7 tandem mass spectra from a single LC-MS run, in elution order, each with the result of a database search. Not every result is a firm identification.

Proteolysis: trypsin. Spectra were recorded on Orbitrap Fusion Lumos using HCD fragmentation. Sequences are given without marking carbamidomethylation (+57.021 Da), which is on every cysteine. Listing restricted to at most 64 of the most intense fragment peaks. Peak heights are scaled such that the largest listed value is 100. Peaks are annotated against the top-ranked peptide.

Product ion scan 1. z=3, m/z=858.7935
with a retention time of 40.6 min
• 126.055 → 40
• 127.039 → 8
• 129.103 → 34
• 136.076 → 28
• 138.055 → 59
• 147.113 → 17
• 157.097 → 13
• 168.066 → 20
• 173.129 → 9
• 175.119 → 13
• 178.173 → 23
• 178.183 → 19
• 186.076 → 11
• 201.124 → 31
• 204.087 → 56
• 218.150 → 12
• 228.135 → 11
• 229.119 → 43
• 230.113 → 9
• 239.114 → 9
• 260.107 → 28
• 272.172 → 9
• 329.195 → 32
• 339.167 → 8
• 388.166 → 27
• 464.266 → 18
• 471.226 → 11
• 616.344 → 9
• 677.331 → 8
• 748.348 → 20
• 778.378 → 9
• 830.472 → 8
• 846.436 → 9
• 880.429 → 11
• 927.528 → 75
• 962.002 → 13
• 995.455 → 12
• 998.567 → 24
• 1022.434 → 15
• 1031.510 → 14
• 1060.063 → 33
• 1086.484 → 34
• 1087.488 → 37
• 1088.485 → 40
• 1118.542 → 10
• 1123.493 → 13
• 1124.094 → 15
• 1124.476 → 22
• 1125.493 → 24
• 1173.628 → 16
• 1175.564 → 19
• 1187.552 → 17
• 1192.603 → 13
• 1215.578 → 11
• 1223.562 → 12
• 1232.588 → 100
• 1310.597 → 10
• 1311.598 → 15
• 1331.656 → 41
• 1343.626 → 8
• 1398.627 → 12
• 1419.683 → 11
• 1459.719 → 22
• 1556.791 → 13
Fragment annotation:
m/z 927.528: y8+
m/z 229.119: b2+
m/z 1060.063: y20++
m/z 201.124: a2+
m/z 998.567: y9+
m/z 464.266: y8++
m/z 1173.628: y23++
m/z 1124.094: y22++
m/z 175.119: y1+
m/z 962.002: y18++
m/z 1556.791: y15+
m/z 228.135: int VGA
m/z 272.172: y2+
m/z 830.472: y7+
Putative peptide: VEVGAPVTHKGDESGLAPTTEVKPR
Estimated confidence: highly likely
Theoretical neutral mass: 2573.3449 Da
Precursor error: +5.3 ppm
Explained intensity: 23%

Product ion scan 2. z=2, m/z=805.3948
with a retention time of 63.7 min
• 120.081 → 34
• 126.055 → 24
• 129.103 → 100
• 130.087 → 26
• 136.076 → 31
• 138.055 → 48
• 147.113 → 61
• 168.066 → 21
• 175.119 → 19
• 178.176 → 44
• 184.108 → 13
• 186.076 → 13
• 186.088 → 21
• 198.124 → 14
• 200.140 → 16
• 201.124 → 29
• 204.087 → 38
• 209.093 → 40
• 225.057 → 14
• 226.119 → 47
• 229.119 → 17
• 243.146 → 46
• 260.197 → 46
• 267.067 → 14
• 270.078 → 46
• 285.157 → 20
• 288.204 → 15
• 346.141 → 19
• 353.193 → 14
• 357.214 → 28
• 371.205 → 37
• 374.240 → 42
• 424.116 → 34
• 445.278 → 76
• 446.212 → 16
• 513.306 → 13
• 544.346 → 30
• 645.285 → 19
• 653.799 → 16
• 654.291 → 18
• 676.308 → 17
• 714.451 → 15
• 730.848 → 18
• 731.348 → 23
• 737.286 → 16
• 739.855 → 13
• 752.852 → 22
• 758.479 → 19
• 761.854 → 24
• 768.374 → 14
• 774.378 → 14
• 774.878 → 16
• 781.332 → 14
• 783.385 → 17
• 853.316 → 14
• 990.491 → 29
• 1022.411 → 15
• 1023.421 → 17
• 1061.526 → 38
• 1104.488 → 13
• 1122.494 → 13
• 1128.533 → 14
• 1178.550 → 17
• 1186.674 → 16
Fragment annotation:
m/z 129.103: y1-H2O+
m/z 445.278: y4+
m/z 147.113: y1+
m/z 226.119: b2-NH3+
m/z 260.197: y2+
m/z 243.146: b2+
m/z 374.240: y3+
m/z 371.205: b3+
m/z 544.346: y5+
m/z 357.214: y3-NH3+
m/z 130.087: y1-NH3+
m/z 285.157: int VAN
m/z 758.479: y7+
m/z 737.286: b6+
m/z 353.193: b3-H2O+
m/z 739.855: y13-NH3++
Putative peptide: NKQAELDTLVANLK, carrying an iron(III) ion in place of three protons (+52.911 Da) at an undetermined site
Estimated confidence: highly likely

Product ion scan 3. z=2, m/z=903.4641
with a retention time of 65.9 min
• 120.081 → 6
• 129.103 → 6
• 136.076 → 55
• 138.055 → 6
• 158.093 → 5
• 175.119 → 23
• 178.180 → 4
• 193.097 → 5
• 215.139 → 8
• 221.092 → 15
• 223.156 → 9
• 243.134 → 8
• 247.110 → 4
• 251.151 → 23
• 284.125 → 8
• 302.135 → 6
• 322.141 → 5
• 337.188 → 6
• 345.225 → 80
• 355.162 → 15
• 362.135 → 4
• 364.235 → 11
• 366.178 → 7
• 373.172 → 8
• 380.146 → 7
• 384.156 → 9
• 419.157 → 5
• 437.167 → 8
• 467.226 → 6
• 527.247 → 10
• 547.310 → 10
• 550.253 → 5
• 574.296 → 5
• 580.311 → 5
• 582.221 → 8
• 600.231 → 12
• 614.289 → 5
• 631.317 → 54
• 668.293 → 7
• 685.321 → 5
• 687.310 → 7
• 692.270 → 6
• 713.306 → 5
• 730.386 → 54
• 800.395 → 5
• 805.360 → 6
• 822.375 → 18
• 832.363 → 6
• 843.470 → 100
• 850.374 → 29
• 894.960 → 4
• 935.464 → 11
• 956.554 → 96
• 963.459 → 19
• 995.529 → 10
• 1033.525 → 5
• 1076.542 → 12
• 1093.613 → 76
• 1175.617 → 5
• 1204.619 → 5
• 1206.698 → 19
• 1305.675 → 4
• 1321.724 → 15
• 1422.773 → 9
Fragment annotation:
m/z 843.470: y8+
m/z 956.554: y9+
m/z 345.225: y3+
m/z 1093.613: y10+
m/z 136.076: Imm-Y
m/z 730.386: y7+
m/z 631.317: y6+
m/z 850.374: b7+
m/z 175.119: y1+
m/z 251.151: int LH
m/z 1206.698: y11+
m/z 963.459: b8+
m/z 822.375: a7+
m/z 1321.724: y12+
m/z 221.092: b2+
m/z 600.231: b5+
m/z 1076.542: b9+
m/z 935.464: a8+
m/z 364.235: int LHL
m/z 547.310: y10++
m/z 223.156: int LH-CO
m/z 384.156: b3+
m/z 1422.773: y13+
m/z 582.221: b5-H2O+
m/z 437.167: int GYTD
m/z 380.146: int YTD
m/z 366.178: int DLH
m/z 467.226: int TDLH
m/z 832.363: b7-H2O+
m/z 193.097: a2+
m/z 574.296: y5+
m/z 1175.617: b10+
m/z 614.289: y6-NH3+
m/z 322.141: int GYT
m/z 158.093: y1-NH3+
m/z 362.135: int YTD-H2O
Putative peptide: YGYTDLHLLVGNDGLR
Estimated confidence: almost certain
Theoretical neutral mass: 1804.9108 Da
Precursor error: +1.6 ppm
Explained intensity: 82%

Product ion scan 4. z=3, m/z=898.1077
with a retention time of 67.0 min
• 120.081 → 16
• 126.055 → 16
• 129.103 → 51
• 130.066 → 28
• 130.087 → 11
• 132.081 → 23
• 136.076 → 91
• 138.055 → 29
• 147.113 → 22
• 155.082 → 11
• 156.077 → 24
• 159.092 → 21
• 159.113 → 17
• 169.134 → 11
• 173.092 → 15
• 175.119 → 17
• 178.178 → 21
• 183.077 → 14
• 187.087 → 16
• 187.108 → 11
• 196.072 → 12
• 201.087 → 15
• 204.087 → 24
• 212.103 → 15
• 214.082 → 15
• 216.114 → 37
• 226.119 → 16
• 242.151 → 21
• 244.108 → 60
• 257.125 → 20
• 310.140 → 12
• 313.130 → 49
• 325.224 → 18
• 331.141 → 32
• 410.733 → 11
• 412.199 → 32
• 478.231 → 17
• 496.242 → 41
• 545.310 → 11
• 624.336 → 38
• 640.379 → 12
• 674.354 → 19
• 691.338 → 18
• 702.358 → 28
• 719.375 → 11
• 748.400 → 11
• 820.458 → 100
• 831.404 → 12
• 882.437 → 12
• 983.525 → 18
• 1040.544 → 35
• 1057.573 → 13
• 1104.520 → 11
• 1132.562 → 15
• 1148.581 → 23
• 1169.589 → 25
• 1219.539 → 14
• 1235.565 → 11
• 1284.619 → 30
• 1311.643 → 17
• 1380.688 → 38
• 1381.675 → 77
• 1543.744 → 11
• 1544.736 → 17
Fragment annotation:
m/z 820.458: y7+
m/z 136.076: Imm-Y
m/z 1381.675: y12+
m/z 244.108: b2+
m/z 129.103: y1-H2O+
m/z 313.130: b3-H2O+
m/z 496.242: y4+
m/z 624.336: y5+
m/z 216.114: a2+
m/z 1040.544: y9+
m/z 331.141: b3+
m/z 412.199: b4-H2O+
m/z 1284.619: y11+
m/z 1169.589: y10+
m/z 1148.581: b10+
m/z 147.113: y1+
m/z 159.092: Imm-W
m/z 242.151: int LQ
m/z 674.354: int PVKGYE
m/z 691.338: y12++
m/z 983.525: y8+
m/z 325.224: int PVK
m/z 478.231: y4-H2O+
m/z 1311.643: b11+
m/z 1544.736: y13+
m/z 159.113: int SV-CO
m/z 187.108: int SV
m/z 410.733: y7++
m/z 130.087: y1-NH3+
m/z 545.310: int PVKGY
Putative peptide: GWSVLQADKYYPN[Deamidated]EGYPVKGYEK
Estimated confidence: almost certain
Theoretical neutral mass: 2691.2857 Da
Precursor error: +5.8 ppm
Explained intensity: 63%

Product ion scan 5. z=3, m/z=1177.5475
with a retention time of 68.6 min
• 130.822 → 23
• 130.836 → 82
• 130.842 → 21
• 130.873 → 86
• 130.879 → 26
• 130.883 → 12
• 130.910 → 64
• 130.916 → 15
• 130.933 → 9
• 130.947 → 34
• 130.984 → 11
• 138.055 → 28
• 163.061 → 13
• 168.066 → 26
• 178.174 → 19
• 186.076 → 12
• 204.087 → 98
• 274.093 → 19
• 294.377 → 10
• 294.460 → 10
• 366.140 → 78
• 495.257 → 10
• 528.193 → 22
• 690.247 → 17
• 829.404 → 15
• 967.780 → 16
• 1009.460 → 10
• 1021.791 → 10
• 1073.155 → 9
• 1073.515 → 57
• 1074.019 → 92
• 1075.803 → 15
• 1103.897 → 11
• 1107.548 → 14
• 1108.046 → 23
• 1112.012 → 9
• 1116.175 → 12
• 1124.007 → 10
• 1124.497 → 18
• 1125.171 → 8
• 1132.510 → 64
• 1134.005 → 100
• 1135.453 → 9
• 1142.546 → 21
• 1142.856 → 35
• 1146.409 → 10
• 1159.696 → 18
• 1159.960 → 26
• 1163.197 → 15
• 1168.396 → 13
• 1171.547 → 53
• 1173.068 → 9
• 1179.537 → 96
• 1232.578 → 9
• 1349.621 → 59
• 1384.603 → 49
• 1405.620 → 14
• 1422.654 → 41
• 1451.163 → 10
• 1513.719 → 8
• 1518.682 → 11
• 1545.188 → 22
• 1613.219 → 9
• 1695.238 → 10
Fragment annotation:
m/z 1179.537: y21-H2O++
m/z 1074.019: y19++
m/z 1171.547: p-H2O+++
m/z 1384.603: b12+
m/z 1545.188: y27++
m/z 1124.497: b20++
m/z 829.404: b8+
m/z 1405.620: b25++
m/z 1116.175: y29+++
m/z 1518.682: b27++
m/z 1009.460: b18++
m/z 495.257: y4+
m/z 1073.155: y28+++
m/z 1513.719: y13+
Putative peptide: AIEKGTNDYYNDPN[Deamidated]GNHLTESQMTDLINYAK
Estimated confidence: less likely
Competing matches: AIEKGTNDYYNDPNGN[Deamidated]HLTESQMTDLINYAK [less likely]

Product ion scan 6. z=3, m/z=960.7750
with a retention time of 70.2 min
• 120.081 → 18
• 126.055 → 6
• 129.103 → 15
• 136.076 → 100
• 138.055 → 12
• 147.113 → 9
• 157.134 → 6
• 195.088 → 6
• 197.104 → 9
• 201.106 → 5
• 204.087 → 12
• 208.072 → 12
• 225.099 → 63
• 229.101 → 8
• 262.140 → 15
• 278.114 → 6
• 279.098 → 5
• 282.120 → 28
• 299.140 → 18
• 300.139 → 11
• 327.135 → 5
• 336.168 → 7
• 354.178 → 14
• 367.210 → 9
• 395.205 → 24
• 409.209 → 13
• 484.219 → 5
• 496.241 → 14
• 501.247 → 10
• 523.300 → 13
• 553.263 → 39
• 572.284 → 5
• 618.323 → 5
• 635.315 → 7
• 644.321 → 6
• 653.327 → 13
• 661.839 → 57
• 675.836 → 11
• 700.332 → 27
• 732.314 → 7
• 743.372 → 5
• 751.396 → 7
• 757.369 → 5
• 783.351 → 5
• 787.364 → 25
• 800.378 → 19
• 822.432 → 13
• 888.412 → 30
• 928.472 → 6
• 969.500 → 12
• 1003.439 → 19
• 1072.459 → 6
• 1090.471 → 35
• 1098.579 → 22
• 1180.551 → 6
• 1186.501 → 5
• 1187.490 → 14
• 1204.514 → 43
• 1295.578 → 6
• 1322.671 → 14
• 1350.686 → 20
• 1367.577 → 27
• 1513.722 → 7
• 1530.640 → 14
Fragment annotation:
m/z 136.076: Imm-Y
m/z 225.099: b2+
m/z 1204.514: y11+
m/z 553.263: y5+
m/z 1090.471: y10+
m/z 888.412: y8+
m/z 282.120: b3+
m/z 1367.577: y12+
m/z 700.332: y6+
m/z 787.364: y7+
m/z 395.205: b4+
m/z 1003.439: y9+
m/z 120.081: Imm-F
m/z 299.140: int YY-CO
m/z 129.103: y1-H2O+
m/z 262.140: y2+
m/z 1187.490: y11-NH3+
m/z 1530.640: y13+
m/z 496.241: y4+
m/z 822.432: b8+
m/z 409.209: y3+
m/z 523.300: b5+
m/z 969.500: b9+
m/z 675.836: b13++
m/z 300.139: int PMA
m/z 197.104: a2+
m/z 147.113: y1+
m/z 367.210: a4+
m/z 229.101: int PM
m/z 1513.722: b14+
m/z 751.396: b7+
m/z 278.114: int YN
m/z 1072.459: y10-H2O+
m/z 195.088: int HG
m/z 1180.551: b11+
m/z 201.106: int PM-CO
m/z 757.369: b14++
m/z 327.135: int YY
m/z 1186.501: y11-H2O+
Putative peptide: SHGLKPMAFND[Dehydrated]GIYYNSDTSFGSFDK
Estimated confidence: highly likely
Theoretical neutral mass: 2879.2861 Da
Precursor error: +5.9 ppm
Explained intensity: 72%

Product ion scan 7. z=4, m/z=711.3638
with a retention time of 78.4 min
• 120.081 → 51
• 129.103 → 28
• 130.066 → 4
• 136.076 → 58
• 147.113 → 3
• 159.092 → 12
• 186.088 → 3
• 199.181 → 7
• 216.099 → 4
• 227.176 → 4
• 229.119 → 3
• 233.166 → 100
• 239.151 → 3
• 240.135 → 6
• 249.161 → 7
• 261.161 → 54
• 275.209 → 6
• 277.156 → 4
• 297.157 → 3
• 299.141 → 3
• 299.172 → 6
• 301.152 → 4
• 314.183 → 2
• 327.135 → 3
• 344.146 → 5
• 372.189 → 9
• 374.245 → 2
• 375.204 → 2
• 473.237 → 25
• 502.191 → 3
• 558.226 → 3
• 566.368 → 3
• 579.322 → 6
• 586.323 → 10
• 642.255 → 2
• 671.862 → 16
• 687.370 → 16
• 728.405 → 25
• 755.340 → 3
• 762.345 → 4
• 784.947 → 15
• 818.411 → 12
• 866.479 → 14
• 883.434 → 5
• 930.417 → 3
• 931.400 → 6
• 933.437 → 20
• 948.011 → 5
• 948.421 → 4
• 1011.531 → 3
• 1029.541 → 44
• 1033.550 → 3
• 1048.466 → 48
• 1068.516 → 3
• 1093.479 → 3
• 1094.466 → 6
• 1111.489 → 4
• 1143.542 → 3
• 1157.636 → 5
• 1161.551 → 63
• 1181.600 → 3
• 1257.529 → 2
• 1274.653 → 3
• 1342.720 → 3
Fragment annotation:
m/z 233.166: a2+
m/z 136.076: Imm-Y
m/z 261.161: b2+
m/z 120.081: Imm-F
m/z 1029.541: y10+
m/z 129.103: y1-H2O+
m/z 728.405: y14++
m/z 671.862: y13++
m/z 784.947: y15++
m/z 866.479: y16++
m/z 159.092: Imm-W
m/z 249.161: int YI-CO
m/z 199.181: int IL-CO
m/z 931.400: b8-NH3+
m/z 1094.466: b9-NH3+
m/z 299.172: int LGQ
m/z 275.209: y2+
m/z 579.322: y11++
m/z 948.011: y17++
m/z 1157.636: y11+
m/z 227.176: int IL
m/z 1111.489: b9+
m/z 762.345: b7+
m/z 216.099: int NT
m/z 948.421: b8+
m/z 277.156: int YI
m/z 186.088: int GQ
m/z 1342.720: y13+
m/z 327.135: int YY
m/z 147.113: y1+
m/z 299.141: int YY-CO
m/z 1011.531: y10-H2O+
m/z 1093.479: b9-H2O+
m/z 930.417: b8-H2O+
m/z 314.183: int GQK
m/z 1257.529: b10-NH3+
m/z 375.204: b3+
Putative peptide: FLNTNGDWYYILGQKPED[Dehydrated]GGGFLKK
Estimated confidence: more likely than not
Competing matches: FLNTNGDWYYILGQKPE[Dehydrated]DGGGFLKK [less likely]